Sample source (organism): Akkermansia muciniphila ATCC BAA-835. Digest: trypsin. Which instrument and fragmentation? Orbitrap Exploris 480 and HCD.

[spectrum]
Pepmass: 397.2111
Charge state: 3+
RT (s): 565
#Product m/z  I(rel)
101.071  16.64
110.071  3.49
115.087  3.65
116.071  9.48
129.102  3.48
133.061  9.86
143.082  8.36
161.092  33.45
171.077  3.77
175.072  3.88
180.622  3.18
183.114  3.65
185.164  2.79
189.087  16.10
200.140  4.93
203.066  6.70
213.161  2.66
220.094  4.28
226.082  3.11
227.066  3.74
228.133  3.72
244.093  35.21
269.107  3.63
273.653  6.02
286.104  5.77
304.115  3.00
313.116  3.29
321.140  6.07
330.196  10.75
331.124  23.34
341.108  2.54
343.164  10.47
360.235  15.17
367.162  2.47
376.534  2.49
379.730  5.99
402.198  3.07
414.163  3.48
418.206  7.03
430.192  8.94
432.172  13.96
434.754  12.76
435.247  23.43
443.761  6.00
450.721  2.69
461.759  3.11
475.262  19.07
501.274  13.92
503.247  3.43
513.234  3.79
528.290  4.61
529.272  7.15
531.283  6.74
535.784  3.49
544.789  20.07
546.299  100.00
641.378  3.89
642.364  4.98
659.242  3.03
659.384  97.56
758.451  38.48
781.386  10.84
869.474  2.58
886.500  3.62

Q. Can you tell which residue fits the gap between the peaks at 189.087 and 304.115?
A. The distance between the peaks is 115.028, which fits the residue mass of aspartate (D), 115.027.

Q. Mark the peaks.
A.
360.24: y3
180.62: y3(2+)
475.26: y4
546.30: y5
273.65: y5(2+)
659.38: y6
330.20: y6(2+)
758.45: y7
379.73: y7(2+)
886.50: y8
443.76: y8(2+)
501.27: y9(2+)
544.79: y10(2+)
189.09: b2
304.12: b3
432.17: b4
129.10: y1-18
528.29: y5-18
529.27: y5-17
641.38: y6-18
642.36: y6-17
869.47: y8-17
434.75: y8-18(2+)
435.25: y8-17(2+)
535.78: y10-18(2+)
171.08: b2-18
286.10: b3-18
414.16: b4-18
513.23: b5-18
161.09: a2
175.07: SD-28 internal
185.16: VL-28 internal
200.14: QV-28 internal
203.07: SD internal
213.16: VL internal
228.13: QV internal
244.09: DQ internal
313.12: SDQ-18 internal
331.12: SDQ internal
343.16: DQV internal
430.19: SDQV internal
101.07: imm Q

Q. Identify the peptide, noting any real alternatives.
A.
1) TSDQVLADRGK 0.99

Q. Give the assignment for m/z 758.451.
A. m/z 758.451 is due to y7, that is, the last 7 residues (VLADRGK), charge 1+.